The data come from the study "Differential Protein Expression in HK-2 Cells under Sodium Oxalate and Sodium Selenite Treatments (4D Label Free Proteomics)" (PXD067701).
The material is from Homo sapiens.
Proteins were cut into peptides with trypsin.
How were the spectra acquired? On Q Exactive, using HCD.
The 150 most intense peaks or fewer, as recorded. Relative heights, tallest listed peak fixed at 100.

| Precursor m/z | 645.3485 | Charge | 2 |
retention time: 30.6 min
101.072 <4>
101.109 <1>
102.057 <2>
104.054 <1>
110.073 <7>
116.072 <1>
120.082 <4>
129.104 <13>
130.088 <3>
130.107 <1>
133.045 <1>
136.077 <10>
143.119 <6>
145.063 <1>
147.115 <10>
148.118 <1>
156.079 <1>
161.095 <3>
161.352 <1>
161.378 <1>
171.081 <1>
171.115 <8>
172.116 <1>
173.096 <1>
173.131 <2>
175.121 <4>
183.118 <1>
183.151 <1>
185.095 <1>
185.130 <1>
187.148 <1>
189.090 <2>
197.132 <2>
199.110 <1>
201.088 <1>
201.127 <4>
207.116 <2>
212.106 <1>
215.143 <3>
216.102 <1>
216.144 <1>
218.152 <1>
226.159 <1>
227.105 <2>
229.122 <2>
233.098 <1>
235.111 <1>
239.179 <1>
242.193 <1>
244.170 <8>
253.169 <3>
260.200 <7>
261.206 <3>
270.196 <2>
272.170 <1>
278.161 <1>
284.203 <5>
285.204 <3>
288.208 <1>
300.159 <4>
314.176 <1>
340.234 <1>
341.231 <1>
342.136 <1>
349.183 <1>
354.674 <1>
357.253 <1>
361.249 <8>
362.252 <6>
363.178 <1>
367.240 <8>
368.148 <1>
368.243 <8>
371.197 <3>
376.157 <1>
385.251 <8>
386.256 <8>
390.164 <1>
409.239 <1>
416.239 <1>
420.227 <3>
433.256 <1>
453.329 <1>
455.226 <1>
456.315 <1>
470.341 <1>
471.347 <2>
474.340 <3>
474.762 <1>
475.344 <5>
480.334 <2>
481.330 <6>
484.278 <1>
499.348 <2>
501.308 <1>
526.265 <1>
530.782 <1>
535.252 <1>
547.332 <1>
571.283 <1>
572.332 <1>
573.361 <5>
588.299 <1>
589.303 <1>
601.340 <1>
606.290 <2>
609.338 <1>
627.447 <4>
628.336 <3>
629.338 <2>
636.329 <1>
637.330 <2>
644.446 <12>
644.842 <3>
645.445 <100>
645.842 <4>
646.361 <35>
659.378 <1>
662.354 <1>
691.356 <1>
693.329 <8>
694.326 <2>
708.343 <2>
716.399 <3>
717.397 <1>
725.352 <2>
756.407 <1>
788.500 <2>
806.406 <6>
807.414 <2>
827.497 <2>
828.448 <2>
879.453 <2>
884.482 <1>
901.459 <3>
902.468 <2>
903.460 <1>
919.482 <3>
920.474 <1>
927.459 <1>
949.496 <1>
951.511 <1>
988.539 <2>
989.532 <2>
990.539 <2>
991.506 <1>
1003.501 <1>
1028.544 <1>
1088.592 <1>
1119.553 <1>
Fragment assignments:
- 102.06: imm. E
- 143.12: a2
- 171.12: b2
- 172.12: b2 isotope
- 175.12: y1
- 300.16: b3
- 314.18: internal EAL
- 371.20: b4
- 385.25: internal ALLS
- 420.23: y4
- 484.28: b5
- 535.25: y5
- 606.29: y6
- 636.33: p-H2O^2+
- 693.33: y7
- 694.33: y7 isotope
- 806.41: y8
- 807.41: y8 isotope
- 901.46: y9-H2O
- 902.47: y9-H2O isotope
- 919.48: y9
- 990.54: y10
- 1028.54: b11
- 1119.55: y11
Interpretation: AVEALLSADSASR 0.99
PTMs: none
Formula: C53H92N16O21
Calculated mass: 1288.6623 Da
Observed mass: 1288.682 Da
Specificity: one end was not made by the enzyme
Residues the ladder does not order: A1-V2, S10-A11